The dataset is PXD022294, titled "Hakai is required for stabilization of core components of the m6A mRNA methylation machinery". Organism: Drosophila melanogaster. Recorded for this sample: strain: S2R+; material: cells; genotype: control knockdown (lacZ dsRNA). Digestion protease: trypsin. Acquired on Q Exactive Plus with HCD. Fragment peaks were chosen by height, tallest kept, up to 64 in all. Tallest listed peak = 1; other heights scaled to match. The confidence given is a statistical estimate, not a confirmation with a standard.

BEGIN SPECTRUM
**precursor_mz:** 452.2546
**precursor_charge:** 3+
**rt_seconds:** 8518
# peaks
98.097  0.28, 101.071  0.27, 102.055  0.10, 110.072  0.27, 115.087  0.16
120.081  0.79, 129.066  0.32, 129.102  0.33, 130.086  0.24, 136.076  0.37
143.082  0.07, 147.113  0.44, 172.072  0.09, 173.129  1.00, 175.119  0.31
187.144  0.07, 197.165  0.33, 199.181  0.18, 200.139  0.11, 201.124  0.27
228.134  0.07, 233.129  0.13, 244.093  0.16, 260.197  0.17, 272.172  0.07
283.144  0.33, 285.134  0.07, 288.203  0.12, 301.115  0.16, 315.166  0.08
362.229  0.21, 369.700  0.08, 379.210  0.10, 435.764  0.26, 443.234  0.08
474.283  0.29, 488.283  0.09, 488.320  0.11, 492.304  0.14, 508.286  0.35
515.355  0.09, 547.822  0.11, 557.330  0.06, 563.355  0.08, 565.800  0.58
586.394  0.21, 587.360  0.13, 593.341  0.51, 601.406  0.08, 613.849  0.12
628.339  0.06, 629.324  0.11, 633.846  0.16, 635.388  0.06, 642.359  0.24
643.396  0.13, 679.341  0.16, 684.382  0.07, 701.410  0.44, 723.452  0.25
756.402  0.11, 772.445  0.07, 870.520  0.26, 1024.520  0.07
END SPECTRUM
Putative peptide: AGN[Deamidated]QLFHAAALLK
Reliability: highly likely, 95%
Runners-up: AGNQ[Deamidated]LFHAAALLK - less likely, 5%
The peaks do not settle the modification site.
Modified residues: deamidation on N3 | Chemical formula: C62H99N17O17 | Calculated monoisotopic mass: 1353.7405 Da | Backbone bonds with an ion: 11 of 12 | From protein: Eukaryotic translation initiation factor 3 subunit A (eIF3a, Q9VN25) | Residues whose order the peaks leave open: none
Annotated peaks (first sequence): 147.113 y1, 260.197 y2, 187.144 y3++, 515.355 y5, 586.394 y6, 723.452 y7, 362.229 y7++, 870.520 y8, 435.764 y8++, 492.304 y9++, 613.849 y11++, 642.359 y12++, 129.066 b2, 244.093 b3, 129.102 y1-H2O, 130.086 y1-NH3, 547.822 y10-NH3++, 633.846 y12-NH3++, 101.071 a2, 301.115 int(GN[Deamidated]Q), 110.072 imm. H, 120.081 imm. F